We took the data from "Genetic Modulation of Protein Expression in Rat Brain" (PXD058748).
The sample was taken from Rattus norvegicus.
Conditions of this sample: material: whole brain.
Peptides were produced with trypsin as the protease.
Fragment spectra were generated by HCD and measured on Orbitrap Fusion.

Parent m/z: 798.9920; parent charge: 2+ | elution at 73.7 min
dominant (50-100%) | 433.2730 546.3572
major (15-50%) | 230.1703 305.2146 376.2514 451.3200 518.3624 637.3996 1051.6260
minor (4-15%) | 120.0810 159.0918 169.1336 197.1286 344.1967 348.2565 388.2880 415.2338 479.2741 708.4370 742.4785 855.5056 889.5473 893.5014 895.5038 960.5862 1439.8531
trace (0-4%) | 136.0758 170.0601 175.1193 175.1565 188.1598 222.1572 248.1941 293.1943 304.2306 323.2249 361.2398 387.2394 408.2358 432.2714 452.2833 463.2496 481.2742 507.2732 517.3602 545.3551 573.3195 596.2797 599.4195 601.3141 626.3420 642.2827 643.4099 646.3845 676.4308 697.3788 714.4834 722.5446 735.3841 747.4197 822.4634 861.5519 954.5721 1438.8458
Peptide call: (tmtpro)-AGIPVFAWK(tmtpro), probability 0.99
Chemical formula: C66[13C]14H123N13[15N]4O16
Precursor mass error: +0.6 ppm
Matched intensity: 81%
Cleavages seen: 8 of 8
Organism: Rattus norvegicus
Precursor neutral mass: 1595.969 Da
Peak identities:
120.0810,immonium F
159.0918,immonium W
169.1336,int PV-CO
197.1286,int PV
305.2146,intact tag
344.1967,int PVF
348.2565,a1
376.2514,b1
415.2338,int PVFA
433.2730,b2
451.3200,y1
518.3624,a3
546.3572,b3
601.3141,int PVFAW
637.3996,y2
643.4099,b4
708.4370,y3
714.4834,a5
742.4785,b5
855.5056,y4
861.5519,a6
889.5473,b6
954.5721,y5
960.5862,b7
1051.6260,y6